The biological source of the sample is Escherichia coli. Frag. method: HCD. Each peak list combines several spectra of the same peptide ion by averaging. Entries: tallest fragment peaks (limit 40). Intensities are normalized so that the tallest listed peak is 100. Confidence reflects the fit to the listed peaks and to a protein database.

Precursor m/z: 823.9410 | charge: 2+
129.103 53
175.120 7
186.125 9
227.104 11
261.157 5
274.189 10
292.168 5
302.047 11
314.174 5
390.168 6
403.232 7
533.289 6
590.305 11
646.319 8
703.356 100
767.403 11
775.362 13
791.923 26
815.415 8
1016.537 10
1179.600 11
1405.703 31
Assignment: IKPEYKLEAGDEVR
Estimated confidence: very high, 99%
Alternative assignments: n/a
Calculated mass: 1645.8675 Da
Explained intensity: 67%
Backbone bonds with an ion: 9 of 13
Order taken from the database: P3-E4, K6-L7, A9-D11
Fragment ions: y1 at 175.120 | internal-PE at 227.104 | y2 at 274.189 | internal-YK at 292.168 | internal-LEA at 314.174 | internal-PEY at 390.168 | y3 at 403.232 | y10^2+ at 590.305 | y6 at 646.319 | y12^2+ at 703.356 | y13^2+ at 767.403 | y7 at 775.362 | y9 at 1016.537 | y10 at 1179.600 | y12 at 1405.703